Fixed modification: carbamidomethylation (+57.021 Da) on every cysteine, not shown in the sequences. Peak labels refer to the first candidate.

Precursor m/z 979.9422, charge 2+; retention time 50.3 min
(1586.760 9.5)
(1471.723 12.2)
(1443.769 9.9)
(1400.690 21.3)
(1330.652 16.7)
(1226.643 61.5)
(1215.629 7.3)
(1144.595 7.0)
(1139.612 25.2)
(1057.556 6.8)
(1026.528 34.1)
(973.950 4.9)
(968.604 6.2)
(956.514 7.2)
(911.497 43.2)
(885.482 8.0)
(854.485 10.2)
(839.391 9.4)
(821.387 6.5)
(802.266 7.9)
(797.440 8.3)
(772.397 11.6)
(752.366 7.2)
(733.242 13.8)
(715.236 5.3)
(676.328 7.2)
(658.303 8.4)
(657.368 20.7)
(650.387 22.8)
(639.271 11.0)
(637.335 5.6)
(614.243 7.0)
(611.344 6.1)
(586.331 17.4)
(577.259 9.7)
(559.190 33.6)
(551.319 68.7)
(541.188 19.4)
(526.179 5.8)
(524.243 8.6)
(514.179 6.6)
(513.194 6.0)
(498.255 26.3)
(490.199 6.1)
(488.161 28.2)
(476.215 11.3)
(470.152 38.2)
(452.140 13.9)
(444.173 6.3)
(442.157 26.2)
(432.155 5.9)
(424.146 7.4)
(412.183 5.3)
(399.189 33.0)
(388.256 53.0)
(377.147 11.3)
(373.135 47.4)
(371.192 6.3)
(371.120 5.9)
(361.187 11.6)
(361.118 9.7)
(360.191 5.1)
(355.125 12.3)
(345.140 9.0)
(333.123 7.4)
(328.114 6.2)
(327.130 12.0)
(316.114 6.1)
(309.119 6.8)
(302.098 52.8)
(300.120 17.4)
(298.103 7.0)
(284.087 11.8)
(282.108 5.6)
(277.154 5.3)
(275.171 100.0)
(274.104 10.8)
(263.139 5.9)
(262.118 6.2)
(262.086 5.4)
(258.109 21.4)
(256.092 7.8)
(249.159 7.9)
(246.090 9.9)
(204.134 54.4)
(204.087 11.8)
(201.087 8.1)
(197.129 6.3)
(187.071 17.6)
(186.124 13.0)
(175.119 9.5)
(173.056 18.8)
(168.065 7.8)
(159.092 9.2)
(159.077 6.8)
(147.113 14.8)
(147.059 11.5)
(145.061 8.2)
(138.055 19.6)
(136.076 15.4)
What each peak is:
mz,ion
275.171,y3
551.319,y5
1226.643,y12
204.134,y2
388.256,y4
373.135,internal-GEAD
911.497,y9
1026.528,y10
1139.612,y11
650.387,y6
258.109,internal-GEA
136.076,Y immonium
147.113,y1
733.242,b7
186.124,y2-H2O
361.187,internal-GGFV
377.147,internal-DGGF
854.485,y8
802.266,b8-H2O
298.103,internal-EAD-H2O
262.118,internal-GGF
316.114,internal-EAD
715.236,b7-H2O
Interpretation: [Carbamyl]-N[Deamidated]GEADAMSLDGGFVYIAGK, probability 99%
Modifications: carbamylation on the N-terminus and deamidation on N1; Formula: C84H127N21O31S; Calculated mass: 1957.8728 Da; Explained intensity: 42%; Backbone bonds with an ion: 11 of 18; Protein match: Serotransferrin (TF, P02787); Protein positions: 402-420; Taxon: Homo sapiens; Measured neutral mass: 1957.870 Da; Order not shown by the fragments: N1-M7, G12-F13

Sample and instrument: Sampled organism(s): Homo sapiens. Recorded for this sample: strain: primary adipose-derived stem cells; medium: StemPro E8 serum- and albumin-free medium; time: 24 h preconditioning; method: nanoUPLC C18 reversed phase, Q Exactive Plus, positive mode, label-free. Dissociation method: HCD.